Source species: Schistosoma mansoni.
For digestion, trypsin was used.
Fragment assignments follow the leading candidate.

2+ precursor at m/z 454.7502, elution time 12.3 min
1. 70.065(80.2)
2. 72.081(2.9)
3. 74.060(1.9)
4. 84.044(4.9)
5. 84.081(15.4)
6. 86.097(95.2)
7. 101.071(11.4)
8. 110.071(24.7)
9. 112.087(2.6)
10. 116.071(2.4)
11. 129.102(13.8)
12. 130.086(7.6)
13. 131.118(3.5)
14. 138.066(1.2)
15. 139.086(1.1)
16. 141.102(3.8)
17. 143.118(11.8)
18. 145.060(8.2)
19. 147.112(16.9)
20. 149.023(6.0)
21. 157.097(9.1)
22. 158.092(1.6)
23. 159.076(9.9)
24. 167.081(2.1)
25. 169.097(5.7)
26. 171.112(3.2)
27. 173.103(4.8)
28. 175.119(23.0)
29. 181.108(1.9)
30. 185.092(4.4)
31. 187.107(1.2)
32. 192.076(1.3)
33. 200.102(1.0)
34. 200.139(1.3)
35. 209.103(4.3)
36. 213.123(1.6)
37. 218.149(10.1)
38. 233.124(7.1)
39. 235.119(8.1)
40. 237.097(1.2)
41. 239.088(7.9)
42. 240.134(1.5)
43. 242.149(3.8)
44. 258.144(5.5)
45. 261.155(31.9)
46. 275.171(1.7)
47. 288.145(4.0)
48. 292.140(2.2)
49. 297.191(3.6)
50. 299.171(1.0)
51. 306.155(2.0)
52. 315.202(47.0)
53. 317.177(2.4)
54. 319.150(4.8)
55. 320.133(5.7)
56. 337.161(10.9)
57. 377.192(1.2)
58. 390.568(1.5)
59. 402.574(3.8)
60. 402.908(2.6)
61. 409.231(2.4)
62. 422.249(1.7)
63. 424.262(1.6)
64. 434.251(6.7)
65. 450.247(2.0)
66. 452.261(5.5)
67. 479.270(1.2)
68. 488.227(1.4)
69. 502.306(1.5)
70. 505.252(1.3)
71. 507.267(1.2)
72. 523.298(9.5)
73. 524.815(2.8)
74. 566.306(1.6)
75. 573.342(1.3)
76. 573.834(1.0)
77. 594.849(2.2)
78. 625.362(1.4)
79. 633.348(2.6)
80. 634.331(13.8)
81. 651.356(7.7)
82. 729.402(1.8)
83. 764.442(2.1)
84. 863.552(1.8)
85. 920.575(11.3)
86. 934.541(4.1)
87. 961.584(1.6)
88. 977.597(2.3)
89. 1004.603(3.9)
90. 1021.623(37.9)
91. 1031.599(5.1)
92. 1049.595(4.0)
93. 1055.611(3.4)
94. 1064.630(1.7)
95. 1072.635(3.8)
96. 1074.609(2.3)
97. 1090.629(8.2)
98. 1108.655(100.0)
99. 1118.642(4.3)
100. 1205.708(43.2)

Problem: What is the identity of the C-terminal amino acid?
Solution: Lysine [K].

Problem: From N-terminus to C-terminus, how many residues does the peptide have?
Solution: Residue count: 9.

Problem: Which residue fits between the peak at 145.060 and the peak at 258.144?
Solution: It works out to 113.084, which fits leucine or isoleucine (L/I) (residue mass 113.084).

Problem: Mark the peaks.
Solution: imm(P) at 70.065, imm(Q-NH3) at 84.044, imm(K-NH3) at 84.081, imm(L/I) at 86.097, imm(Q) at 101.071, imm(H) at 110.071, y1-H2O at 129.102, y1-NH3 at 130.086, b2 at 145.060, y1 at 147.112, y2-H2O at 200.139, y2 at 218.149, b3-H2O at 240.134, b3 at 258.144, y3-H2O at 297.191, GLQ internal at 299.171, AHP internal at 306.155, y3 at 315.202, QAH internal at 337.161, AHPA internal at 377.192, y4-H2O at 434.251, LQAH internal at 450.247, y4 at 452.261, y5 at 523.298, y6-NH3 at 634.331, y6 at 651.356, y7 at 764.442

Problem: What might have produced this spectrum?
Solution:
  SGLQAHPAK (prob. 0.99)

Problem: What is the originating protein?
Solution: Cytochrome C1, putative (G4LZ24), residues 51 to 59.

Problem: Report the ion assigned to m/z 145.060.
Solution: Ion: b2. m/z: 145.060. Corresponds to the first 2 residues (SG), charge 1+.